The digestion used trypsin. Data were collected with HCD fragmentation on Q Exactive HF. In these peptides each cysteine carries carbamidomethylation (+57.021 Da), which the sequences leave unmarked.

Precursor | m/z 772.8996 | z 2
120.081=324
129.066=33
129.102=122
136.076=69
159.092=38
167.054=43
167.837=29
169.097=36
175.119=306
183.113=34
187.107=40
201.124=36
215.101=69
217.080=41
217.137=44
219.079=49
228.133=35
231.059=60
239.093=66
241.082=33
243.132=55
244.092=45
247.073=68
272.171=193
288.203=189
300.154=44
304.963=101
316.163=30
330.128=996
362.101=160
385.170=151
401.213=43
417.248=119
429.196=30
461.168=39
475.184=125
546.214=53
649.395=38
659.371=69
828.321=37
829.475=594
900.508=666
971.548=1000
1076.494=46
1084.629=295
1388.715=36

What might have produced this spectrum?
VDDMLAAGLLEELR
ID confidence: 99%

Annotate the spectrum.
mz,ion
129.066,internal-AG
175.119,y1+
187.107,a2+
215.101,b2+
219.079,internal-DM-CO
231.059,internal-DD
243.132,internal-LE
247.073,internal-DM
288.203,y2+
330.128,b3+
362.101,internal-DDM
417.248,y3+
461.168,b4+
475.184,internal-DDML
659.371,y5+
829.475,y7+
900.508,y8+
971.548,y9+
1084.629,y10+

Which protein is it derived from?
tRNA dimethylallyltransferase (Trit1, Q80UN9), residues 244 to 257.

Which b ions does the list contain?
b2, b3 and b4.

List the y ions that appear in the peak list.
y1, y2, y3, y5, y7, y8, y9 and y10.